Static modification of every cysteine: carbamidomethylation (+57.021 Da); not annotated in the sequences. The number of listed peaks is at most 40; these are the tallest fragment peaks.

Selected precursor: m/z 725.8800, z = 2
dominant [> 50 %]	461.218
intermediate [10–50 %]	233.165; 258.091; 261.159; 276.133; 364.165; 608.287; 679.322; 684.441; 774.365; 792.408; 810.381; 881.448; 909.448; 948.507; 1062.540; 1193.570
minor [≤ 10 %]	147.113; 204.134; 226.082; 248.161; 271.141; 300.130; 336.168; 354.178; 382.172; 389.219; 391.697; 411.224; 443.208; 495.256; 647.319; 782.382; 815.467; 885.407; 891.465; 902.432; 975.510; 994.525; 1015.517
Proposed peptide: LFQNGVIAFPCGK (0.99)
Modified residues: only the fixed ones
Elemental formula: C67H103N17O17S
Calculated monoisotopic mass: 1449.7439 Da
Backbone bonds with an ion: 9 of 12
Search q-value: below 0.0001
From protein: Acetylornithine aminotransferase (B9G79_17650, A0A1Z3NCR8)
Labelled peaks: y1 147.113, y2 204.134, a2 233.165, int. PC 258.091, b2 261.159, int. NGV 271.141, int. FQ 276.133, int. QNG 300.130, y3 364.165, b3 389.219, y4-H2O 443.208, y4 461.218, y5 608.287, y6 679.322, y7 792.408, y10 1062.540

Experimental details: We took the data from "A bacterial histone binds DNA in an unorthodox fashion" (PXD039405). Digestion enzyme: trypsin. Note that fragmentation was by HCD.